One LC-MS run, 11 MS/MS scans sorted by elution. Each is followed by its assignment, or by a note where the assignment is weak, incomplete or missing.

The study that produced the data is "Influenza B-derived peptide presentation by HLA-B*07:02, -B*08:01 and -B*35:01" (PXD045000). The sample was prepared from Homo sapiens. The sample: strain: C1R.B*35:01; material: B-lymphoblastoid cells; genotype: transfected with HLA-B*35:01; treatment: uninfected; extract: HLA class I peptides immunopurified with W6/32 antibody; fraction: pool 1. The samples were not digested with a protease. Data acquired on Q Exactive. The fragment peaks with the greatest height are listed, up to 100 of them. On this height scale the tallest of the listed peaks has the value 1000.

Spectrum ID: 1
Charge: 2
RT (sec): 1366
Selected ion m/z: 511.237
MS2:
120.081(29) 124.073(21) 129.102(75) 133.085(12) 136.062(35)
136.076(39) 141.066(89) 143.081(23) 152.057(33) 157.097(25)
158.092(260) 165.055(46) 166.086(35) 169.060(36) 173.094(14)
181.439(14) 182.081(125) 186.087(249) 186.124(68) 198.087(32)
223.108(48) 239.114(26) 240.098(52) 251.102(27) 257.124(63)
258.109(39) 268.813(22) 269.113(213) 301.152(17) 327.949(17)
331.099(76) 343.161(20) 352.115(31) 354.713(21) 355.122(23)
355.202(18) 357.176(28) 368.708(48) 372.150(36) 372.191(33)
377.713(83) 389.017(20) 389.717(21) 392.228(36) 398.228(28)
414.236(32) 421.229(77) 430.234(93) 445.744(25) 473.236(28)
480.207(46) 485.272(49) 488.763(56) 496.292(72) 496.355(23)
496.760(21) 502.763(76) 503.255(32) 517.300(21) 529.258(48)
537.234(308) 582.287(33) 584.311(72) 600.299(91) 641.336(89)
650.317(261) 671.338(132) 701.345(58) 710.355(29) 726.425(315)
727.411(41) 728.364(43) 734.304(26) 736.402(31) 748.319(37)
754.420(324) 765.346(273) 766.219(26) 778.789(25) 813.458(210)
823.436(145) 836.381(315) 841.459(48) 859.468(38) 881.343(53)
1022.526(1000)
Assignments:
ion	m/z
y3 +DAM(+15.99)	352.115
y4 +K	480.207
y5 +G	537.234
y6 +L	650.317
y7 +D	765.346
y8 +A	836.381
b2 +NA	186.087
b3 +A	257.124
b4 +D	372.150
y5-CH4SO	473.236
y7-CH4SO	701.345
y7-NH3	748.319
b2-NH3	169.060
b3-H2O	239.114
b3-NH3	240.098
b4-NH3	355.122
a2	158.092
int AAD	258.109
int GKD	301.152
int ADLG	357.176
int DLGK	414.236
Rank 1: NAADLGKDAM(+15.99) [99%]

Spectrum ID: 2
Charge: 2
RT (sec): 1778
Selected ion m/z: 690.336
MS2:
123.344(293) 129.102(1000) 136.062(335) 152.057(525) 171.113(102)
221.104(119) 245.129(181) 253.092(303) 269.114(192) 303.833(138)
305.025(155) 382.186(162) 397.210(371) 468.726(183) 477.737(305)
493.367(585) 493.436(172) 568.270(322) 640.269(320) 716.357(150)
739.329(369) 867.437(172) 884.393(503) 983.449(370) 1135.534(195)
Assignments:
ion	m/z
y2 +SY	269.114
y3 +K	397.210
y10	1135.534
y10++	568.270
b2 +FP	245.129
b3 +H	382.186
b8	884.393
b9 +V	983.449
Rank 1: FPHDTTANVKSY [90%]

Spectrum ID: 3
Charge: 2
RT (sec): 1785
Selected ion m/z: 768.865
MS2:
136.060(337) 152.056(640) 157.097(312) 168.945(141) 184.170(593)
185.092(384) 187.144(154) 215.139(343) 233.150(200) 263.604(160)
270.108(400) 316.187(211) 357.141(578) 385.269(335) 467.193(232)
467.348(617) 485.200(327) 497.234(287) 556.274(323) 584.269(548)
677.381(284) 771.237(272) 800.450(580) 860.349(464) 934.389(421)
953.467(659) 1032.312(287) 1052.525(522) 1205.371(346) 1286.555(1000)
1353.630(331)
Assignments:
ion	m/z
y2 +LT	233.150
y7	677.381
y9 +M(+15.99)E	953.467
y10 +V	1052.525
b2 +SP	185.092
b4 +GD	357.141
b5 +Q	485.200
b6 +V	584.269
b8 +M(+15.99)E	860.349
y2-H2O	215.139
y3-H2O	316.187
b5-H2O	467.193
b13-H2O	1286.555
a2	157.097
a6	556.274
int PGD	270.108
int PGDQV	497.234
Rank 1: SPGDQVM(+15.99)EGKSATLT [90%]

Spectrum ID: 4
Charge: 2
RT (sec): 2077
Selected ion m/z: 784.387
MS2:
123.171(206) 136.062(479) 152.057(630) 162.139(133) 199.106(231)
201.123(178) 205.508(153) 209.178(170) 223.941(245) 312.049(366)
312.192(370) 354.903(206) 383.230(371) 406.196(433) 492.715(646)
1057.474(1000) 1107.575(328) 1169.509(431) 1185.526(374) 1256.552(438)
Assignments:
ion	m/z
y4	406.196
y11	1057.474
y12 +Q	1185.526
y13 +A	1256.552
b2 +TP	199.106
b3 +L	312.192
b4 +A	383.230
int IS	201.123
Rank 1: TPLAQSGGSSYISDGK [90%]

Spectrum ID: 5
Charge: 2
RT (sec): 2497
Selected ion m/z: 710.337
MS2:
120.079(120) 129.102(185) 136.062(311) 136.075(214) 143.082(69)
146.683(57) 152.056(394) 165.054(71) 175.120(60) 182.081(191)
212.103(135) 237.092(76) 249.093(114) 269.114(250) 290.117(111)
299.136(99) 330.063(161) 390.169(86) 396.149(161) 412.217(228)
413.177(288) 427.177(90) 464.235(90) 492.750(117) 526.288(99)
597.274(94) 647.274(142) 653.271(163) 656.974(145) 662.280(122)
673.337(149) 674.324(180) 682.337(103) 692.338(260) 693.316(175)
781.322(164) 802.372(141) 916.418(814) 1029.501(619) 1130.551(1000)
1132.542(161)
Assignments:
ion	m/z
y1 +Y	182.081
y2 +S	269.114
y5 +RFT	673.337
y6 +E	802.372
y7 +N	916.418
y8 +L	1029.501
y9 +T	1130.551
b2 +AA	143.082
b3 +M(+15.99)	290.117
int M(+15.99)T	249.093
immonium F	120.079
immonium Y	136.075
Rank 1: AAM(+15.99)TLNERFTSY [99%]

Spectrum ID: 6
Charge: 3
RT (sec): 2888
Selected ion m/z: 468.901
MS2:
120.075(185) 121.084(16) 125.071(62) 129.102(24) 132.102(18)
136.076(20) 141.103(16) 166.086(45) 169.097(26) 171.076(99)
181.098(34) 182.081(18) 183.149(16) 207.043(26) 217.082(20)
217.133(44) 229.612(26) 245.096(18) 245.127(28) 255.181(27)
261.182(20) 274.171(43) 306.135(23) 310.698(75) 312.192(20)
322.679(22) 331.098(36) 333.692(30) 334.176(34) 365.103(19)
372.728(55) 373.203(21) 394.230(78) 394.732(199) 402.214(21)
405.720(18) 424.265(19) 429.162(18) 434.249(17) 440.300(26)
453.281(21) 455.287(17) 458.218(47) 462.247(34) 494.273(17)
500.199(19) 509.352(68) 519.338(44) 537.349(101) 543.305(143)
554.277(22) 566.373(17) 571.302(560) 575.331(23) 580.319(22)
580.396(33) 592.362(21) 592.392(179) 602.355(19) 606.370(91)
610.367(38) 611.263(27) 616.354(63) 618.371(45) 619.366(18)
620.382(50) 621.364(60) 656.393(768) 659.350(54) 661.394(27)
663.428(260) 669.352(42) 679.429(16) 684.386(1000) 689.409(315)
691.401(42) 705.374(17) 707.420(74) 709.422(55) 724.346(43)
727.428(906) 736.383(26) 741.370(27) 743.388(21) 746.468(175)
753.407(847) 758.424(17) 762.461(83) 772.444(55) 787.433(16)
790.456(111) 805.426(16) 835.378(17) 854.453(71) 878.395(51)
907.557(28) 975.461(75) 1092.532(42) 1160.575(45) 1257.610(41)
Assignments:
ion	m/z
y1 +F	166.086
y3 +HV	402.214
y5 +EK	659.350
y6 +V	758.424
y11	1257.610
b2 +FP	245.127
a2	217.133
Rank 1: FPSEDAVEKHVF [90%]

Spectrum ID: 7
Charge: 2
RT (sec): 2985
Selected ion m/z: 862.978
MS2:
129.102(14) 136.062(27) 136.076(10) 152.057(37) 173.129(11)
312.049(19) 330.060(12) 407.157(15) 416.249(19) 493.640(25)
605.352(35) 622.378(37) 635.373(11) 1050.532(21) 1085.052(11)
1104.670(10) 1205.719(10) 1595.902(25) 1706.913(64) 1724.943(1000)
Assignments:
ion	m/z
y5	622.378
y10	1104.670
y11 +T	1205.719
y14 +NYI	1595.902
b3 +ENY	407.157
y5-NH3	605.352
parent	1724.943
immonium Y	136.076
Rank 1: ENYITALQAVPPRPR [90%]

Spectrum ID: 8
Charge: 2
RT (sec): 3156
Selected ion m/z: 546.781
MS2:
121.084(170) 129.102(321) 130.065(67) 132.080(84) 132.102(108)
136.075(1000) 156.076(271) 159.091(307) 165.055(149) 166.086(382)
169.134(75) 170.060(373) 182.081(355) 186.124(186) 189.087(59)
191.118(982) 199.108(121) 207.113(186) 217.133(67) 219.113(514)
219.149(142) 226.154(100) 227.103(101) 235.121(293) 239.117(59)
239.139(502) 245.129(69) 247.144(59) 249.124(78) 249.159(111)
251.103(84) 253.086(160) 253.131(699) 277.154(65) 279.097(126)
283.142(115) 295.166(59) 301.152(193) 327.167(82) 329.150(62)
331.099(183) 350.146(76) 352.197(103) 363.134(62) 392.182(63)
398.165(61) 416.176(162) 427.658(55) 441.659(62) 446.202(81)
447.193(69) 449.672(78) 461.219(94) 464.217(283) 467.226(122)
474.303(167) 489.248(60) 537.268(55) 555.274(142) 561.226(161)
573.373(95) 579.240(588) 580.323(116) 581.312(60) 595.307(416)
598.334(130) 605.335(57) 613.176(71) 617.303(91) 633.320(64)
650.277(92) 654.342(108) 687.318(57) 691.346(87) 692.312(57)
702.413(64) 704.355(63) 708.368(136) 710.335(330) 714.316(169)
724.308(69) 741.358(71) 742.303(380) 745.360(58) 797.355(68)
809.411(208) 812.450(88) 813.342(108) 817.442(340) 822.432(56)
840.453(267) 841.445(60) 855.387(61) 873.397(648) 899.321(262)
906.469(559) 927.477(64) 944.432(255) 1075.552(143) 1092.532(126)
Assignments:
ion	m/z
y1 +H	156.076
y2 +P	253.131
y3 +V	352.197
y4 +D	467.226
y6 +QL	708.368
y7 +T	809.411
y8 +P	906.469
b6	741.358
y2-H2O	235.121
y6-NH3	691.346
immonium W	159.091
Rank 1: WPTQLDVPH [90%]
Probably mixed in: FAYDGKDYL, 2+, precursor 546.26. Ions: y1 132.102, b2 219.113, y2 295.166, y5 595.307, y6 710.335, y7 873.397, y8 944.432

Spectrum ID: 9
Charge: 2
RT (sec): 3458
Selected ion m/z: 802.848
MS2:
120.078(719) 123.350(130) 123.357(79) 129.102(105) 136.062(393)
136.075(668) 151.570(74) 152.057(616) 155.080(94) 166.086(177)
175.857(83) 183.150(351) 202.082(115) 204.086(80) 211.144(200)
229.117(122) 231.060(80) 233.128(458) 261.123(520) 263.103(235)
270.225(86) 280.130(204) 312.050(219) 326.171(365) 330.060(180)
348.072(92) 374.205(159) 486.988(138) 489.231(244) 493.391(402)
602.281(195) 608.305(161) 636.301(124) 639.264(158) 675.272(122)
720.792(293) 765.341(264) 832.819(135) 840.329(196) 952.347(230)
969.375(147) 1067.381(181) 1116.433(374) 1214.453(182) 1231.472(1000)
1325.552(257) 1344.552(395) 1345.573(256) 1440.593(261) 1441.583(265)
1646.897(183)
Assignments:
ion	m/z
y1 +F	166.086
y2 +N	280.130
y7	840.329
y8 +E	969.375
y9 +F	1116.433
y10 +D	1231.472
y11 +I	1344.552
y12 +P	1441.583
b2 +YP	261.123
b3 +I	374.205
b4 +D	489.231
b5 +F	636.301
b6 +E	765.341
b11	1325.552
y2-NH3	263.103
y8-NH3	952.347
y10-NH3	1214.453
a2	233.128
a5	608.305
int PI-CO	183.150
int SN	202.082
int PI	211.144
int ID	229.117
int DD	231.060
int PID	326.171
int PIDFE	602.281
immonium F	120.078
immonium Y	136.075
Rank 1: YPIDFEKDDDSNF [99%]

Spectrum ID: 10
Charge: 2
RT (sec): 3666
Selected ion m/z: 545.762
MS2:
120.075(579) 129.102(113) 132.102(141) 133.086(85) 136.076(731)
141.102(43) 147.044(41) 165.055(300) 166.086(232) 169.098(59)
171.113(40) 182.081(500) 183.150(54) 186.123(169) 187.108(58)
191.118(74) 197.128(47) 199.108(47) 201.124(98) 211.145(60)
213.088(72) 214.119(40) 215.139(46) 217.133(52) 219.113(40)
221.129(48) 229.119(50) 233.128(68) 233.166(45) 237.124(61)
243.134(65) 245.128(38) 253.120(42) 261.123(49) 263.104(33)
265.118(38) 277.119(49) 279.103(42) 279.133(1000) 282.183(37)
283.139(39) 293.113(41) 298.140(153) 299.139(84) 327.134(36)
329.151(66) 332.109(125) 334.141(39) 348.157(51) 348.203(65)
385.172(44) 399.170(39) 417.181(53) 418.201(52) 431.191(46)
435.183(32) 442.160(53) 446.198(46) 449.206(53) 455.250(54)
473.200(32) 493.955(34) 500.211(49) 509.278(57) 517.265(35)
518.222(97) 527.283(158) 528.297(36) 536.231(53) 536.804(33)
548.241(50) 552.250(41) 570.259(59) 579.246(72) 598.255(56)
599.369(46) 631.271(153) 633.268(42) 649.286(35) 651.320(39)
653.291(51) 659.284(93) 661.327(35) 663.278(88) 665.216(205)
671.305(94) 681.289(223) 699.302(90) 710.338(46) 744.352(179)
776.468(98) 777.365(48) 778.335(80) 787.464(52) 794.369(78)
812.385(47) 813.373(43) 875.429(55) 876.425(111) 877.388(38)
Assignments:
ion	m/z
y1 +Y	182.081
y2 +P	279.133
b2 +TP	199.108
b4 +YS	449.206
b5 +S	536.231
b6 +Y	699.302
b7 +I	812.385
y2-H2O	261.123
b4-H2O	431.191
b5-H2O	518.222
b6-H2O	681.289
b7-H2O	794.369
a2	171.113
a6	671.305
int PYS	348.157
int PYSSY	598.255
immonium Y	136.076
Rank 1: TPYSSYIPY [99%]

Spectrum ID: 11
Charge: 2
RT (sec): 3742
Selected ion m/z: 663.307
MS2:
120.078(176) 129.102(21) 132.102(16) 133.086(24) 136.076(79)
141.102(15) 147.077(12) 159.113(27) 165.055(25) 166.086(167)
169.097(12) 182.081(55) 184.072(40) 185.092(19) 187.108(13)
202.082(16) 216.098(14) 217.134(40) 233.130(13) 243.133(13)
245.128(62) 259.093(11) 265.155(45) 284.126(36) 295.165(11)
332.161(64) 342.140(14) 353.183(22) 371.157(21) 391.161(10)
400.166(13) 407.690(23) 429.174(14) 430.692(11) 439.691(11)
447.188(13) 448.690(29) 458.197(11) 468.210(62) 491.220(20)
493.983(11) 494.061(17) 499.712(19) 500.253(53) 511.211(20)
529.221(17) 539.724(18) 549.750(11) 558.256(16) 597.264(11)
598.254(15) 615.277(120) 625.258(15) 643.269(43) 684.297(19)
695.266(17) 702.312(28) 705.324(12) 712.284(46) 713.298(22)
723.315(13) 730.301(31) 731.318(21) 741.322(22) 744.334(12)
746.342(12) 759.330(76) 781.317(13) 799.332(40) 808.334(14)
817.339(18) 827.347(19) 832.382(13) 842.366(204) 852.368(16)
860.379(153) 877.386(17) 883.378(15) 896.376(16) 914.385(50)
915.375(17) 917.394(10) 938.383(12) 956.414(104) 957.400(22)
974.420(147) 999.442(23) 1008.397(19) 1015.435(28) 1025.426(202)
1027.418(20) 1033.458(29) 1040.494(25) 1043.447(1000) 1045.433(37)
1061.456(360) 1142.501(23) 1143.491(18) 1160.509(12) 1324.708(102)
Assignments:
ion	m/z
y1 +F	166.086
y2 +V	265.155
b2 +FP	245.128
b3 +S	332.161
b5 +PA	500.253
b6 +D	615.277
b7 +S	702.312
b8 +G	759.330
b9 +T	860.379
b10 +N	974.420
b11 +S	1061.456
b6-H2O	597.264
b7-H2O	684.297
b8-H2O	741.322
b9-H2O	842.366
b10-H2O	956.414
b10-NH3	957.400
b11-H2O	1043.447
b12-H2O	1142.501
b12-NH3	1143.491
a2	217.134
a9	832.382
a11	1033.458
int PA-CO	141.102
int SV-CO	159.113
int PA	169.097
int NS-H2O	184.072
int PS	185.092
int SV	187.108
int NS	202.082
int TN	216.098
int PAD	284.126
int PSPA	353.183
int SPAD	371.157
int PSPAD	468.210
Rank 1: FPSPADSGTNSVF [80%]; or PFSPADSGTNSVF [15%]
The peaks leave doubt about the order of one residue pair.